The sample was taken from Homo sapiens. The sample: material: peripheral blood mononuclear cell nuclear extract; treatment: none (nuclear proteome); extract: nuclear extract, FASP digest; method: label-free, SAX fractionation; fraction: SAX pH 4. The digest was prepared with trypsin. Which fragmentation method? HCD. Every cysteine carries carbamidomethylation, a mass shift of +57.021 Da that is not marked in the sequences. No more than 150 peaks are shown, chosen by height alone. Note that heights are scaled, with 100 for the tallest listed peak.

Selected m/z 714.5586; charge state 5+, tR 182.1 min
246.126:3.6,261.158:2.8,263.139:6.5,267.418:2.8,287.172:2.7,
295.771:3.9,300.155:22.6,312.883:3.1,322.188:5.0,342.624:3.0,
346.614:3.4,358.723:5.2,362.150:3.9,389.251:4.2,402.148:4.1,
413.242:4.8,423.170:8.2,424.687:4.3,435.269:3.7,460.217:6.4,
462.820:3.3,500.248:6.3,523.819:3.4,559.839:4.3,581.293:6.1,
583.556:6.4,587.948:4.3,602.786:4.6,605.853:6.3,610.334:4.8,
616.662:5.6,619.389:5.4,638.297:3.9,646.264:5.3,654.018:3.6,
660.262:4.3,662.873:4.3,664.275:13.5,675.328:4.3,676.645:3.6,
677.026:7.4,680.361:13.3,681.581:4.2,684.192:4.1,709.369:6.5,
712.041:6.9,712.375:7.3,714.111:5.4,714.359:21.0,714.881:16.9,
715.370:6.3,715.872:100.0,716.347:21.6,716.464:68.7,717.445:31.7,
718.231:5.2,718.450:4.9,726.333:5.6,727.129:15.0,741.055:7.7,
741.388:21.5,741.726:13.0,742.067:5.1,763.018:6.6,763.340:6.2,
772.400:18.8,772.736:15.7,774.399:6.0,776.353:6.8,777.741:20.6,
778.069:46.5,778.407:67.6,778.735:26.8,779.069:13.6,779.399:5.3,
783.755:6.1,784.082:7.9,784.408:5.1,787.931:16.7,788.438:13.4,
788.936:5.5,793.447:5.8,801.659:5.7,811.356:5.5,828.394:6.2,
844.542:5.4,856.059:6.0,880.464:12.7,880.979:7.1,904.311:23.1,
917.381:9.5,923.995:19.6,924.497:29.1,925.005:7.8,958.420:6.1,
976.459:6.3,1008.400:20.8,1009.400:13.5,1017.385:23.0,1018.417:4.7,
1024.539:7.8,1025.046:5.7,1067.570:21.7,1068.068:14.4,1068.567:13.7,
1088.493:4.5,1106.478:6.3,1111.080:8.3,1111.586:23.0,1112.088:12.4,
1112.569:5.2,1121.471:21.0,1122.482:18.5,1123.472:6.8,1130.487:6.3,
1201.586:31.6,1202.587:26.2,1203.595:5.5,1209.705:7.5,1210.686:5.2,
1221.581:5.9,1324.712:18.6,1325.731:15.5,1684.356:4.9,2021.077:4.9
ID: VYCGPSPSCLVQSSSLSNAHIDYTTKPAIIFR
Assignment confidence: 99%
Modifications: only the fixed ones
Molecular formula: C157H246N42O49S2
Calculated monoisotopic mass: 3567.7490 Da
Bond coverage: 20 of 31
From protein: Host cell factor 1 (HCFC1, P51610)
Position in protein: 1951-1982
Protein's organism: Homo sapiens
Observed mass: 3567.757 Da
Order taken from the database: V1-Y2, G4-S6, P7-C9, N18-A19, H20-I21, A28-I29, F31-R32
Assigned peaks: 263.139 -> b2, 322.188 -> y2, 358.723 -> y6²⁺, 423.170 -> b3, 435.269 -> y3, 523.819 -> y9²⁺, 619.389 -> y5, 646.264 -> b6-H2O, 654.018 -> y17³⁺, 662.873 -> y11²⁺, 664.275 -> b6, 712.041 -> y19³⁺, 712.375 -> y19³⁺+i, 741.055 -> y20³⁺, 783.755 -> y21³⁺, 784.082 -> y21³⁺+i, 787.931 -> y13²⁺, 788.438 -> y13²⁺+i, 788.936 -> y13²⁺+2i, 844.542 -> y7, 880.464 -> y15²⁺, 923.995 -> y16²⁺, 924.497 -> y16²⁺+i, 925.005 -> y16²⁺+2i, 1008.400 -> b9, 1009.400 -> b9+i, 1067.570 -> y19²⁺, 1068.068 -> y19²⁺+i, 1068.567 -> y19²⁺+2i, 1111.080 -> y20²⁺, 1121.471 -> b10, 1122.482 -> b10+i, 1209.705 -> y10, 1324.712 -> y11